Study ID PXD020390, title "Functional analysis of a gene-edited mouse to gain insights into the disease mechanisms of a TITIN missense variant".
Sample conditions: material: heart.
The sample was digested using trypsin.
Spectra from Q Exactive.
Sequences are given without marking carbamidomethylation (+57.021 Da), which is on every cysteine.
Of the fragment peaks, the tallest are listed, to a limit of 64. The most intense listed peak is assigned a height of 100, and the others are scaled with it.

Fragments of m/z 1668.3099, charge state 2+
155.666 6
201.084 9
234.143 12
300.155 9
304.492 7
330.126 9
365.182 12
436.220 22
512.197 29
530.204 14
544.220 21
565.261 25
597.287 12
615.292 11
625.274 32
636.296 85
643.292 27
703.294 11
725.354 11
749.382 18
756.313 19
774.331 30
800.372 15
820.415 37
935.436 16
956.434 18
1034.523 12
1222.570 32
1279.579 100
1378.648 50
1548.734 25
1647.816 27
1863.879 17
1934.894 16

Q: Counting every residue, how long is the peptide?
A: It has 33 residues.

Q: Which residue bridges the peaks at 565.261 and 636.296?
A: The spacing comes out at 71.035. That corresponds to alanine (A), residue mass 71.037.

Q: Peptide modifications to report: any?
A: No.

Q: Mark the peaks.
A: y(2)+ 234.143 | y(3)+ 365.182 | y(4)+ 436.220 | y(5)+ 565.261 | y(6)+ 636.296 | y(7)+ 749.382 | y(8)+ 820.415 | y(9)+ 935.436 | y(10)+ 1034.523 | y(12)+ 1222.570 | y(13)+ 1279.579 | y(14)+ 1378.648 | y(16)+ 1548.734 | y(17)+ 1647.816 | y(19)+ 1863.879 | b(2)+ 201.084 | b(3)+ 300.155 | b(5)+ 530.204 | b(6)+ 643.292 | b(7)+ 774.331 | b(5)-H2O+ 512.197 | b(6)-H2O+ 625.274 | b(7)-H2O+ 756.313 | b(9)-H2O+ 956.434 | a(6)+ 615.292 | internal-VDD 330.126

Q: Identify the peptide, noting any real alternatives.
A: EAVDDIMVTLNEAASEVGLVGGMVDAIAEAMSK
Estimated probability: 0.99

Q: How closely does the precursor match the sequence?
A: Taking 1668.3064 as the calculated m/z, the error equals +2.1 ppm.